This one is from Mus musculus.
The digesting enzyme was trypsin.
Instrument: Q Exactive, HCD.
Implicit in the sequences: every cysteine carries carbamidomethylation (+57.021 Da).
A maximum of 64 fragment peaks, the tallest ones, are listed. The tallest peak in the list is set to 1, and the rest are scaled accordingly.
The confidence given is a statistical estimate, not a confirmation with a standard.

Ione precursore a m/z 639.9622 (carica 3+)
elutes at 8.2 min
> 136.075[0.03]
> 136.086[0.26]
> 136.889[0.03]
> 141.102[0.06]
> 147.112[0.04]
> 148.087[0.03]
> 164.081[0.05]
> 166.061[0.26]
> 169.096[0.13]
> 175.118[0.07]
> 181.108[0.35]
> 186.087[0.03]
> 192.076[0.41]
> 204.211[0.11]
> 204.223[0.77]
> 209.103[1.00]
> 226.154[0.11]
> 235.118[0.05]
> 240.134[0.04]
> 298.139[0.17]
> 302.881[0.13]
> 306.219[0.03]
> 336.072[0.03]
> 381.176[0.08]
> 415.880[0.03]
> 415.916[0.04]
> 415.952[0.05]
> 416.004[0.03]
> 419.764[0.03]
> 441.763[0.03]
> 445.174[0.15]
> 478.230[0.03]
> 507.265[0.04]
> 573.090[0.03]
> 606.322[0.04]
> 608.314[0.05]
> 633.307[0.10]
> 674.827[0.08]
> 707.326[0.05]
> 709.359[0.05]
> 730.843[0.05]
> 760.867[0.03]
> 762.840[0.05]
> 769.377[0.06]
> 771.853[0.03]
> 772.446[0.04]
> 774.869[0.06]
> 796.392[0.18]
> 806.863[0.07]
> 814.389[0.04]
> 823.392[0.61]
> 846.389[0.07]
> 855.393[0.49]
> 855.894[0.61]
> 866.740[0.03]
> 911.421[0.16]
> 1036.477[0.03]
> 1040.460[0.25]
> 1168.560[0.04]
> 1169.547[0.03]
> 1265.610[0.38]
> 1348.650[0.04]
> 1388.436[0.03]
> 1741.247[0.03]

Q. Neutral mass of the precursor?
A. The calculation (m/z − 1.00728) × 3 returns 1916.865 Da.

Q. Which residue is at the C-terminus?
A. R (arginine).

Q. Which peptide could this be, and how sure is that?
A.
* AHPAEM[Oxidation]PKEDSTTFANR | near certain

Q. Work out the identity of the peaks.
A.
- b2, 209.103
- y15^2 iso1, 855.894
- y15-64^2, 823.392
- y15^2, 855.393
- y11, 1265.610
- a2, 181.108
- y9, 1040.460
- y7, 796.392
- internal PAE, 298.139
- y8, 911.421
- internal PAEM[Oxidation], 445.174
- y11^2, 633.307
- y1, 175.118
- y15-18^2, 846.389
- y14^2, 806.863
- y14-64^2, 774.869
- y6, 709.359
- y5, 608.314
- y13-17^2, 762.840
- y10, 1168.560
- y4, 507.265
- y12-64, 1348.650